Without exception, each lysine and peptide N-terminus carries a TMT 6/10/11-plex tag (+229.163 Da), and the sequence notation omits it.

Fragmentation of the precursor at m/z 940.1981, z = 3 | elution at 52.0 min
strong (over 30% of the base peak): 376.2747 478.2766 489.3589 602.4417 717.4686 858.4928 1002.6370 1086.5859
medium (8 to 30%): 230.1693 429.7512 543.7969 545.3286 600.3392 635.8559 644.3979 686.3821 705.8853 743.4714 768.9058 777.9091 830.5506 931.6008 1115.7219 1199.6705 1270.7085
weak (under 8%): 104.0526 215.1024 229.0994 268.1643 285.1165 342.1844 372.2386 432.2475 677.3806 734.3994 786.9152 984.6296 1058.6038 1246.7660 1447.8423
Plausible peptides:
#1 MALVVDPMLATGGSMIATIDLLK	90%
Formula: C120[13C]8H222N26[15N]2O35S3 | Monoisotopic mass: 2817.5824 Da | Precursor mass error: -3.5 ppm | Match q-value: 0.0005 | Measured neutral mass: 2817.572 Da
Assignments: 376.2747 -> y1+, 489.3589 -> y2+, 602.4417 -> y3+, 717.4686 -> y4+, 830.5506 -> y5+, 931.6008 -> y6+, 1002.6370 -> y7+, 1115.7219 -> y8+, 1246.7660 -> y9+, 1447.8423 -> y12+, 432.2475 -> b2+, 545.3286 -> b3+, 644.3979 -> b4+, 743.4714 -> b5+, 858.4928 -> b6+, 1086.5859 -> b8+, 1199.6705 -> b9+, 1270.7085 -> b10+, 984.6296 -> y7-H2O+, 215.1024 -> VD internal, 229.0994 -> PM internal, 342.1844 -> PML internal, 104.0526 -> immonium M, 230.1693 -> whole tag

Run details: TMT-labelled peptides; LC-MS/MS with Top10 HCD, isolation window 2, stepped collision energy 45, 60 min gradient. Enzymatic digestion was performed using trypsin. The peptide ions were fragmented by HCD.